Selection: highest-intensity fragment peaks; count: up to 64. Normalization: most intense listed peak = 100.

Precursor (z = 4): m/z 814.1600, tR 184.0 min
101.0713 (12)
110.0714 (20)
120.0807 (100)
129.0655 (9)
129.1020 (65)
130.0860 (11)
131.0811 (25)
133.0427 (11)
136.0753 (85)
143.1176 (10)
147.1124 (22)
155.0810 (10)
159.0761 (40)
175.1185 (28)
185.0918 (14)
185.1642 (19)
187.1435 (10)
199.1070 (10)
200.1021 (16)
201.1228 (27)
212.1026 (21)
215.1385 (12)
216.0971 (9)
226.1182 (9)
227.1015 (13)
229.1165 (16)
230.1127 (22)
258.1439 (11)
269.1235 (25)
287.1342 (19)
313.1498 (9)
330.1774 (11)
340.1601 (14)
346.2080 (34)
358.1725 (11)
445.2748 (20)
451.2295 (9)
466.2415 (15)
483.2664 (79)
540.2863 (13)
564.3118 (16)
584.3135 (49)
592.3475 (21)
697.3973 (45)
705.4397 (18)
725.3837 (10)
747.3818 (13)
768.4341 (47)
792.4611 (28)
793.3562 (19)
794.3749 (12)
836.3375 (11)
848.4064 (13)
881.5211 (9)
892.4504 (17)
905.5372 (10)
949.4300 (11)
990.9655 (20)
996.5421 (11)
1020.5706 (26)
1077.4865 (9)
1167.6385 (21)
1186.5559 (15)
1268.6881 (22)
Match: KGTDDSMTLQSQKFQIGDYLDIAITPPNR as its M+1 isotope (0.90)
Modified residues: none
Molecular formula: C141H226N38O48S
Calculated monoisotopic mass: 3251.6132 Da
Share of listed intensity explained: 40%
Backbone bonds with an ion: 12 of 28
Species: Homo sapiens
Precursor neutral mass: 3252.611 Da (M+1 peak)
Residues whose order the peaks leave open: K1-T8, S11-Q15, I16-D18, Y19-L20, P26-N28
Peak annotations: imm F 120.0807; imm Y 136.0753; y4 483.2664; y5 584.3135; y7 768.4341; y6 697.3973; y1 175.1185; b18^2 990.9655; y4-17 466.2415; b21^2 1186.5559; b15^2 848.4064; imm Q 101.0713; b8 836.3375; y9 996.5421; b9 949.4300; y8 881.5211; b10 1077.4865

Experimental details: The origin of the sample is Homo sapiens. Sample details: material: peripheral blood mononuclear cells; treatment: inflammatory stimulation plus dexamethasone; extract: nuclear proteins; method: Q Exactive LC-MS/MS. Peptides were generated by digestion with trypsin. Fragmentation type: HCD.